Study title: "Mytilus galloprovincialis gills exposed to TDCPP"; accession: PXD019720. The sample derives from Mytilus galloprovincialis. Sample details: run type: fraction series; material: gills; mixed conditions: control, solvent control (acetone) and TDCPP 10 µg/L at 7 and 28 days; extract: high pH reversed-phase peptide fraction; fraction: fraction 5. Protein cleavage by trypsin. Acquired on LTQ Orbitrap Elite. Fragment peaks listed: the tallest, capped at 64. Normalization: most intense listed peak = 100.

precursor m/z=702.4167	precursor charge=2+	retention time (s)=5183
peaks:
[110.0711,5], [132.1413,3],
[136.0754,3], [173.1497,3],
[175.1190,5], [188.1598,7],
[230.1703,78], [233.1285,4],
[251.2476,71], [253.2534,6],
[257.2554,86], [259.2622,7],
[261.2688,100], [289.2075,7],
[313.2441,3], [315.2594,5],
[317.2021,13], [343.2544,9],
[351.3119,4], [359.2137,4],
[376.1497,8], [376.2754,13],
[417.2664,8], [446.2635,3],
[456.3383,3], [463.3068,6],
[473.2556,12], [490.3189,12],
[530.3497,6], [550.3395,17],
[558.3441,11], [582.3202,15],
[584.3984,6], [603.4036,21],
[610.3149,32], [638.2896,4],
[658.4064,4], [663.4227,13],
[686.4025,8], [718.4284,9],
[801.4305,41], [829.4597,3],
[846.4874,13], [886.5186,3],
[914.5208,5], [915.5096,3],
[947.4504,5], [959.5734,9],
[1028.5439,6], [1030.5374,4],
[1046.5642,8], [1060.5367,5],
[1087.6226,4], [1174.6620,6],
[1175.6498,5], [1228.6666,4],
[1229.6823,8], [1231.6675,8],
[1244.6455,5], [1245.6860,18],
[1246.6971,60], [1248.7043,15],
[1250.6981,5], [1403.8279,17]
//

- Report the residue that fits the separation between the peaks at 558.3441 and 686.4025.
  The step is 128.0584; glutamine (Q) has residue mass 128.0586 and matches it.

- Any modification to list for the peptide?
  Yes, namely a TMT 6/10/11-plex tag on the N-terminus and a TMT 6/10/11-plex tag on K8.

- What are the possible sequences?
    [TMT6plex]-SQLQDLNK[TMT6plex] [high]

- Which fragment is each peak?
  230.1703 tag ion, 289.2075 a1, 317.2021 b1, 376.2754 y1, 417.2664 a2, 490.3189 y2, 530.3497 a3, 558.3441 b3, 603.4036 y3, 658.4064 a4, 686.4025 b4, 718.4284 y4, 801.4305 b5, 829.4597 y5-17, 846.4874 y5, 886.5186 a6, 914.5208 b6, 959.5734 y6, 1087.6226 y7, 1403.8279 parent

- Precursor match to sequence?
  Using the theoretical m/z of 702.4166, one obtains an error of +0.2 ppm.